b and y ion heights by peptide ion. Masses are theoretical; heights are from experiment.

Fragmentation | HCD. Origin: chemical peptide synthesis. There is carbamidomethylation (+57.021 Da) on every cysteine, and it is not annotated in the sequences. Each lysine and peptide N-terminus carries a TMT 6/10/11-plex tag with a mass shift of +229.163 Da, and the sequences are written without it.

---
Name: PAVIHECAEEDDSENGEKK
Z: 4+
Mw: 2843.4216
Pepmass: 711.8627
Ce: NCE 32
masses: [367.270, 374.239, 376.276, 398.260, 431.792, 438.761, 460.302, 497.328, 517.324, 518.776, 554.295, 581.845, 610.413, 618.816, 625.361, 682.875, 733.534, 740.388, 745.679, 747.471, 798.364, 804.909, 869.431, 904.949, 919.598, 984.965, 1033.641, 1049.486, 1118.015, 1249.715]
heights: [8, 31, 16, 34, 1, 25, 7, 93, 11, 17, 6, 4, 100, 5, 24, 13, 4, 10, 2, 10, 2, 9, 9, 8, 4, 6, 3, 4, 1, 2]
label: ["y2++", "b5++", "y1", "b2", "y3++", "b6++", "y4++", "b3", "y5++", "b7++", "b8++", "y6++", "b4", "b9++", "y7++", "y8++", "y2", "y9++", "y15+++", "b5", "b12++", "y10++", "y11++", "y12++", "y4", "y13++", "y5", "y14++", "y15++", "y7"]

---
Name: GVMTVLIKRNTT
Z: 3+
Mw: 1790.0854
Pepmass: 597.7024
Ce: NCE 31
masses: [120.066, 221.113, 287.192, 386.260, 481.303, 491.257, 517.301, 537.845, 587.379, 618.348, 637.903, 650.925, 703.424, 717.417, 752.958, 785.997, 830.501, 848.515, 943.585, 961.599, 1074.683, 1274.799]
heights: [8, 8, 12, 24, 12, 16, 20, 16, 12, 72, 12, 72, 28, 100, 28, 12, 60, 20, 8, 12, 16, 8]
label: ["y1", "y2", "b1", "b2", "y6++", "y4", "b3", "y7++", "y8++", "b4", "y9++", "b8++", "y10++", "b5", "y11++", "b10++", "b6", "y5", "b7", "y6", "y7", "y9"]

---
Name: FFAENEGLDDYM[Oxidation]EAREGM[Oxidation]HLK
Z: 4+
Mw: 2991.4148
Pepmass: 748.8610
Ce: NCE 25
masses: [376.276, 724.387, 870.916, 928.429, 1013.482, 1024.494]
heights: [50, 100, 50, 100, 50, 100]
label: ["y1", "b4", "y12++", "y13++", "y15++", "b7"]

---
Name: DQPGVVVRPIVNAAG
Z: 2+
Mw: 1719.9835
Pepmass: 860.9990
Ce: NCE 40
masses: [147.076, 218.114, 332.156, 345.197, 431.225, 473.256, 540.822, 570.308, 589.348, 627.330, 641.362, 645.890, 695.424, 726.398, 752.446, 787.964, 797.463, 823.483, 825.467, 896.531, 924.535, 995.600, 1094.668, 1151.690, 1248.742, 1376.801]
heights: [2, 1, 1, 100, 1, 44, 6, 3, 2, 16, 5, 2, 3, 33, 9, 2, 7, 2, 23, 6, 8, 6, 2, 8, 37, 20]
label: ["y2", "y3", "y4", "b1", "y5", "b2", "b8++", "b3", "b9++", "b4", "y7", "b10++", "b11++", "b5", "b12++", "b13++", "y8", "b14++", "b6", "y9", "b7", "y10", "y11", "y12", "y13", "y14"]

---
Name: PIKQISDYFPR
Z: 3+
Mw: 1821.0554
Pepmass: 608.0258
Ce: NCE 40
masses: [175.119, 272.172, 327.223, 399.286, 419.240, 440.307, 463.315, 519.857, 563.373, 582.303, 620.887, 691.885, 697.330, 702.419, 748.427, 775.953, 784.362, 824.479, 897.446, 1025.505, 1240.767, 1382.763, 1495.847]
heights: [20, 18, 1, 13, 6, 10, 22, 8, 5, 81, 100, 7, 3, 15, 3, 3, 13, 5, 8, 8, 2, 1, 2]
label: ["y1", "y2", "b1", "b3++", "y3", "b2", "b4++", "b5++", "b6++", "y4", "b7++", "y9++", "y5", "b8++", "y10++", "b9++", "y6", "b10++", "y7", "y8", "b7", "y9", "y10"]

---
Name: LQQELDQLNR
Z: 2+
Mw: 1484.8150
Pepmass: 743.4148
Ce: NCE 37
masses: [175.119, 289.162, 343.254, 402.246, 471.313, 530.305, 599.371, 645.331, 728.414, 758.416, 841.498, 887.458, 956.525, 1015.517, 1084.584, 1143.575, 1197.668, 1311.711]
heights: [62, 7, 65, 7, 35, 100, 22, 9, 44, 14, 15, 7, 55, 10, 19, 18, 3, 14]
label: ["y1", "y2", "b1", "y3", "b2", "y4", "b3", "y5", "b4", "y6", "b5", "y7", "b6", "y8", "b7", "y9", "b8", "b9"]

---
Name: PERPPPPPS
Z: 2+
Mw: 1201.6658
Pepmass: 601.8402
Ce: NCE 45
masses: [203.103, 300.155, 327.223, 355.213, 397.208, 403.740, 452.266, 456.266, 494.261, 500.793, 591.314, 612.367, 747.415, 876.457]
heights: [45, 100, 11, 35, 89, 46, 87, 29, 50, 36, 35, 14, 14, 11]
label: ["y2", "y3", "b1", "b4++", "y4", "b5++", "b6++", "b2", "y5", "b7++", "y6", "b3", "y7", "y8"]

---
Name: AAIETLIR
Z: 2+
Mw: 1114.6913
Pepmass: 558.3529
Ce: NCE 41
masses: [175.119, 288.203, 301.207, 372.244, 401.287, 485.328, 502.335, 614.371, 631.377, 715.419, 744.461, 815.499, 828.503]
heights: [100, 8, 30, 46, 6, 43, 38, 77, 8, 88, 9, 22, 23]
label: ["y1", "y2", "b1", "b2", "y3", "b3", "y4", "b4", "y5", "b5", "y6", "y7", "b6"]